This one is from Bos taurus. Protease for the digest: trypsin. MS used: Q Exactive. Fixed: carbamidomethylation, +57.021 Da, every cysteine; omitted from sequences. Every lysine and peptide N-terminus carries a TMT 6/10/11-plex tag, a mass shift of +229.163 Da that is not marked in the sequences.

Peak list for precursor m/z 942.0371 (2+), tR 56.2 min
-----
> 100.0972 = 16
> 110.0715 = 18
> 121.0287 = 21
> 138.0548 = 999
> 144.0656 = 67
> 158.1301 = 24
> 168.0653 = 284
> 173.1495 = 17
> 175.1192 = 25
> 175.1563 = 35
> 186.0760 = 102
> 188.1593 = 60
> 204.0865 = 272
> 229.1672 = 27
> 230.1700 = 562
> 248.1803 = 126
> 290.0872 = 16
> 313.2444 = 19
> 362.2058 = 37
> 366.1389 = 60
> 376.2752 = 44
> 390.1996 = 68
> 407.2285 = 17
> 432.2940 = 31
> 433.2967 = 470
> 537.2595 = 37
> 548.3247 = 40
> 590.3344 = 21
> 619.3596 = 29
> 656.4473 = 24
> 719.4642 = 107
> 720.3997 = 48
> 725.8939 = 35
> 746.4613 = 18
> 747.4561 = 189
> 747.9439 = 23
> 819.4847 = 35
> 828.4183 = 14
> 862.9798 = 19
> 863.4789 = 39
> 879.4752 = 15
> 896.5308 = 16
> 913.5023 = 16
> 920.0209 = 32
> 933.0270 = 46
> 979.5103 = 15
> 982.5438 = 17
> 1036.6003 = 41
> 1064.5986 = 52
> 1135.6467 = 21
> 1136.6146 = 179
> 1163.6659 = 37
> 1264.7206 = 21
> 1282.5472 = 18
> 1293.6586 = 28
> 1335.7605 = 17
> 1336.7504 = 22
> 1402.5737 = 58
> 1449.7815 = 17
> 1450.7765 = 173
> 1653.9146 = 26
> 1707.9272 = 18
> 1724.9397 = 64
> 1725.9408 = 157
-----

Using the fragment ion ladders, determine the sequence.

Precursor record: m/z 942.0371 | charge 2+ | neutral mass 1882.060 Da.

From a start of water plus a proton (19.018), the y ions read from the C-terminal end:
y1 376.2752: +357.2574 = K(+229.16)
y2 433.2967: +57.0215 = G
y3 548.3247: +115.0280 = D
y4 619.3596: +71.0349 = A
y5 720.3997: +101.0401 = T
y6 819.4847: +99.0850 = V
y7 982.5438: +163.0591 = Y
y9 1136.6146: +154.0708 = a gap that could be G + P
End of the y ladder to MH+: 746.45 = a gap that could be C(+57.02) + K(+229.16), after taking off the terminal +229.16

b fragments, read from the N-terminus, starting with one proton (1.007):
b1 390.1996: +389.1923 = C(+57.02) with the terminal +229.16
b2 747.4561: +357.2565 = K(+229.16)
b ion 1064.5986: +317.1425 = a gap, not read here
b ion 1163.6659: +99.0673 = V
b ion 1264.7206: +101.0547 = T
b ion 1335.7605: +71.0399 = A
b ion 1450.7765: +115.0160 = D
Subtract the last b ion from the whole peptide (MH+, less water): 414.28 = a gap that could be G + K(+229.16)

Result: CK[gap 154.0708]YVTADGK, incomplete where a mass is shown.

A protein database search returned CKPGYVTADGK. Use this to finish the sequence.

Gap 154.0708 -> PG (154.074)
Its calculated mass is 1882.059 Da, and the precursor gives 1882.060.

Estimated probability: 0.99
Annotation: 230.1700 = whole tag; 433.2967 = y2; 747.4561 = b2; 1136.6146 = y9; 1450.7765 = b9; 719.4642 = a2; 390.1996 = b1; 1064.5986 = b5; 720.3997 = y5; 933.0270 = precursor-18^2; 376.2752 = y1; 1036.6003 = a5; 548.3247 = y3; 1163.6659 = b6; 362.2058 = a1; 725.8939 = b9^2; 819.4847 = y6; 619.3596 = y4; 1264.7206 = b7; 982.5438 = y7; 1335.7605 = b8